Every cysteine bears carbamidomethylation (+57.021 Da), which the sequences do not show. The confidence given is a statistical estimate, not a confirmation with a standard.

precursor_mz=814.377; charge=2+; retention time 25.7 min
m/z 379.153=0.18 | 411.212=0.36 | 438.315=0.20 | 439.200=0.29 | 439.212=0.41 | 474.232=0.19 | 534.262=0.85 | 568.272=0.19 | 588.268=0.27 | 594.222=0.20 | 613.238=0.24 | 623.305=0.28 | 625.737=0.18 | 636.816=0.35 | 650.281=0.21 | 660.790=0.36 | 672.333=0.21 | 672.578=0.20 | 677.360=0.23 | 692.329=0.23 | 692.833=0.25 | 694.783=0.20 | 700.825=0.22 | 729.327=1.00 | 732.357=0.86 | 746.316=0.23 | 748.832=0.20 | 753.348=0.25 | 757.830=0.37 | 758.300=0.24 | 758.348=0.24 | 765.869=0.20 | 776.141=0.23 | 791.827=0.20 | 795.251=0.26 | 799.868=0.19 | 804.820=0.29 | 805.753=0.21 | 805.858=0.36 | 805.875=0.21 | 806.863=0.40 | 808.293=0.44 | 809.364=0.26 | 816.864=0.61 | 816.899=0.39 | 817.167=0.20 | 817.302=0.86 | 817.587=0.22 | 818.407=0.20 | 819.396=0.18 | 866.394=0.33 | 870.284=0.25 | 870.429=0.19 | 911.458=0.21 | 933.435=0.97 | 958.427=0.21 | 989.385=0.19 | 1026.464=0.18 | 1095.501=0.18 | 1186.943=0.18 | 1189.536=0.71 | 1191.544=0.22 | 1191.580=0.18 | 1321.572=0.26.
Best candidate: LGHMQQGGSPTPFDR (confidence 0.99)
Modified residues: none
Chemical formula: C69H106N22O22S
Calculated mass: 1626.7573 Da
Intensity explained: 36%
Backbone bonds with an ion: 9 of 14
Specificity: one end was not made by the enzyme
Annotated peaks: y4 at 534.262 | y6 at 732.357 | y7 at 819.396 | y9 at 933.435 | y11 at 1189.536 | y12++ at 660.790 | y13++ at 729.327 | y14++ at 757.830 | b4 at 439.212 | b8 at 809.364 | b12 at 1191.544 | y14-H2O++ at 748.832 | b13-NH3 at 1321.572 | a4 at 411.212 | precursor-NH3++ at 805.875

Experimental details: Experimental condition: organism: Macaca fascicularis; material: sperm. Digested with trypsin. Run on timsTOF Pro.